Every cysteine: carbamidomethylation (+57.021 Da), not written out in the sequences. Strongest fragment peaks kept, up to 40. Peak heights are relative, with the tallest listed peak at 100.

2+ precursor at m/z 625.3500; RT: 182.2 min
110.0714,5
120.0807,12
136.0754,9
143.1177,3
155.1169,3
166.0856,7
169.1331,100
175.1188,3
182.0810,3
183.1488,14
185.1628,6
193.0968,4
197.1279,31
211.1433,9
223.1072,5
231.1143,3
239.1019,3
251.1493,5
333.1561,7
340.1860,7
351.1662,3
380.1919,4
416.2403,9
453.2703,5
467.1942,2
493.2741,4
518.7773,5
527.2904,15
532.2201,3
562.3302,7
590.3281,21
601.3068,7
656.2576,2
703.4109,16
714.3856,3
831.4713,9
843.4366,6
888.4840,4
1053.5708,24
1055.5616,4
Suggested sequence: PVPLELHIQGF (prob. 99%)
Modified residues: none; Chemical formula: C60H92N14O15; Monoisotopic mass: 1248.6867 Da; Share of listed intensity explained: 81%; Neutral mass: 1248.685 Da; Residues the ladder does not order: P1-V2, P3-L4, H7-I8
Fragment assignments:
- 110.0714: Imm-H
- 120.0807: Imm-F
- 166.0856: y1
- 169.1331: a2
- 183.1488: internal PL-CO
- 197.1279: b2
- 211.1433: internal PL
- 223.1072: y2
- 251.1493: internal LH
- 333.1561: y3-H2O
- 340.1860: internal PLE
- 351.1662: y3
- 380.1919: internal ELH
- 453.2703: internal PLEL
- 493.2741: internal LELH
- 518.7773: y9-NH3 2+
- 527.2904: y9 2+
- 590.3281: internal PLELH
- 601.3068: y5
- 703.4109: internal PLELHI
- 714.3856: y6
- 843.4366: y7
- 1053.5708: y9

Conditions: The origin of the sample is Homo sapiens. The experiment used HCD for fragmentation.